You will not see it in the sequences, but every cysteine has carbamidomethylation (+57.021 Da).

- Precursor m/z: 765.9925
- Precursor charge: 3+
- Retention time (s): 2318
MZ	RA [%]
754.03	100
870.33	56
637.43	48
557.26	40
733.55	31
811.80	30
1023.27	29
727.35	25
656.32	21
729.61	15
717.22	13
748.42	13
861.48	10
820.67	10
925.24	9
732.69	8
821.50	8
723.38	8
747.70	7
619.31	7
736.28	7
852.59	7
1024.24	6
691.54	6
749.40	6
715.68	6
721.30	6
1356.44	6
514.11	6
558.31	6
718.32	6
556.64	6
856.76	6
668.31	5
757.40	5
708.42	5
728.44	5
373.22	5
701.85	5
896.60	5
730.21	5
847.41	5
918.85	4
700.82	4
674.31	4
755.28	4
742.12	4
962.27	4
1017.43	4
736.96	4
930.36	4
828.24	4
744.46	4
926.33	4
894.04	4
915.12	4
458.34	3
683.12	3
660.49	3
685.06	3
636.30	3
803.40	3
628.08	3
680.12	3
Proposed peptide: EEPLS[Phospho]EEEPCTSTAVPSPEK [0.90]
PTMs: phosphorylation on S5 | Formula: C92H147N22O42PS | Calculated monoisotopic mass: 2294.9502 Da | Bonds covered: 8 of 19 | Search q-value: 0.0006 | From protein: Nucleolar protein 58 (Nop58, Q6DFW4) | Position in protein: 505-524 | Order not fixed by the main ion series: E1-S5, P9-T13, P18-K20
Explained peaks: 373.22 = y3; 557.26 = y5; 656.32 = y6; 727.35 = y7; 637.43 = y12 2+; 701.85 = y13 2+; 636.30 = b5; 1023.27 = b8; 820.67 = b14 2+; 870.33 = b15 2+; 918.85 = b16 2+; 925.24 = b8-H3PO4; 736.28 = b13-H3PO4 2+; 811.80 = b14-H2O 2+; 861.48 = b15-H2O 2+; 733.55 = precursor-H3PO4 3+; 558.31 = y5 M+1; 728.44 = y7 M+1; 926.33 = b8-H3PO4 M+1; 1024.24 = b8 M+1

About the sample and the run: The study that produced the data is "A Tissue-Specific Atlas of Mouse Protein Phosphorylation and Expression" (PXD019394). Species of origin: Mus musculus. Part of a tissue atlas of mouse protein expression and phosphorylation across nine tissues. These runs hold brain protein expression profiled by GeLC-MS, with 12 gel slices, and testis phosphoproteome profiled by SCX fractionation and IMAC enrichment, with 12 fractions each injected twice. Recorded for this sample: run type: fraction series; material: testis; extract: phosphopeptides, SCX-IMAC enrichment; fraction: 3. The peptides result from digestion with trypsin. Fragmentation: CID; instrument: LTQ Orbitrap. The fragment scans are low resolution (about ±0.5 m/z).